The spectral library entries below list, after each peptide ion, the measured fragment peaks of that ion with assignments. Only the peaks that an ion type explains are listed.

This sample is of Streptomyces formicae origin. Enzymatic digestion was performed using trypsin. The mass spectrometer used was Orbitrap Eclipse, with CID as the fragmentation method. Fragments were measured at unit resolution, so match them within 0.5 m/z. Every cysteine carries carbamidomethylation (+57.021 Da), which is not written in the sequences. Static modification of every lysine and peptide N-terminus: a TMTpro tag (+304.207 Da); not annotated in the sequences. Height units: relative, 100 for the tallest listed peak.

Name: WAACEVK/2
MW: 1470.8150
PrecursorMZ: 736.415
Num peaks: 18
451.29 65 y(1)
463.27 18 a(1)
491.26 69 b(1)
550.40 32 y(2)
562.35 42 b(2)
633.31 36 b(3)
679.46 23 y(3)
727.38 37 parent-H2O 2+
793.29 9 b(4)
839.41 41 y(4)
840.33 12 y(4) 13C
910.47 56 y(5)
911.39 5 y(5) 13C
922.46 51 b(5)
923.28 10 b(5) 13C
981.52 100 y(6)
1021.48 58 b(6)
1022.50 13 b(6) 13C
Match confidence: confident

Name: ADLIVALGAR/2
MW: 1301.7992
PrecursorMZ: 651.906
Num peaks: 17
286.09 9 y(3)-NH3
376.23 16 b(1)
399.11 9 y(4)-NH3
487.23 17 y(5)
491.27 99 b(2)
586.19 22 y(6) or b(3)-H2O
604.27 26 b(3)
642.81 48 parent-H2O 2+
717.40 37 b(4)
812.53 100 y(8)
813.52 26 y(8) 13C
816.47 35 b(5)
887.50 33 b(6)
927.52 35 y(9)
1000.59 17 b(7)
1057.57 9 b(8)
1128.63 20 b(9)
Match confidence: confident

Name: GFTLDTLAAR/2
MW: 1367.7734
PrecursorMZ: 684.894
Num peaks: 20
246.07 3 y(2)
362.20 4 b(1)
504.24 7 y(9) 2+
509.35 8 b(2)
531.35 100 y(5)
532.32 9 y(5) 13C
610.32 8 b(3)
611.31 3 b(3) 13C
646.33 6 y(6)
675.89 25 parent-H2O 2+
723.39 7 b(4)
838.47 96 b(5)
839.41 13 b(5) 13C
860.46 9 y(8)
921.48 5 b(6)-H2O
939.51 6 b(6)
1007.54 7 y(9)
1052.58 6 b(7)
1123.63 15 b(8)
1194.68 14 b(9)
Match confidence: confident

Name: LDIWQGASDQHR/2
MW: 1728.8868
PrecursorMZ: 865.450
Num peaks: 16
440.25 64 y(3)
533.32 100 b(2)
534.35 39 b(2) 13C
642.33 17 y(5)
646.30 16 b(3)
770.27 36 y(7)
832.48 20 b(4)
881.48 10 y(8)-NH3
898.40 13 y(8)
960.47 25 b(5)
961.51 20 b(5) 13C
1084.44 31 y(9)
1088.45 9 b(7)
1197.53 41 y(10)
1290.65 55 b(9)
1555.68 10 b(11)
Match confidence: confident